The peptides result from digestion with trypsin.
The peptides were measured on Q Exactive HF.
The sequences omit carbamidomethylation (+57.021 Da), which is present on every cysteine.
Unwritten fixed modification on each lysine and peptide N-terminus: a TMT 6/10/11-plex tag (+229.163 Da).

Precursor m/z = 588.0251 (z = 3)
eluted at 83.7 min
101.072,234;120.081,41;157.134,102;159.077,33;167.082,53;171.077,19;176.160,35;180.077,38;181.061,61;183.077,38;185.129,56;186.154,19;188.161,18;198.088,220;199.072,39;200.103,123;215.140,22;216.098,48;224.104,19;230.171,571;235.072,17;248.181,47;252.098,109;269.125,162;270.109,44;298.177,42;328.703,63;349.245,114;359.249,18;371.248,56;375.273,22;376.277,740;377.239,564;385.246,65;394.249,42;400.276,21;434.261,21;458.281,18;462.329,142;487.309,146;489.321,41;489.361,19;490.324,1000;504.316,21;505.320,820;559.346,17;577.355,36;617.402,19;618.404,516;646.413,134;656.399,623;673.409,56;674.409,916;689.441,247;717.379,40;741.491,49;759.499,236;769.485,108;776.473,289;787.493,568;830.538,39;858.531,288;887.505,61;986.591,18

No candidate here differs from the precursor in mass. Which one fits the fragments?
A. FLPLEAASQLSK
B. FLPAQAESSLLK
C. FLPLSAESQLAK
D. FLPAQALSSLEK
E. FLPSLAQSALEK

E, namely FLPSLAQSALEK.

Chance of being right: 99%
Annotated peaks: y1 (376.28), y2 (505.32), y3 (618.40), y4 (689.44), y5 (776.47), b1 (377.24), b2 (490.32), b4 (674.41), b5 (787.49), b6 (858.53), b7 (986.59), y1-17 (359.25), y2-18 (487.31), y6-17 (887.51), b4-18 (656.40), b5-18 (769.49), a1 (349.25), a2 (462.33), a4 (646.41), a5 (759.50), a6 (830.54), LA-28 internal (157.13), SA internal (159.08), LA internal (185.13), QS-18 internal (198.09), AQ internal (200.10), QS internal (216.10), LPS internal (298.18), immonium Q (101.07), immonium F (120.08), intact tag (230.17)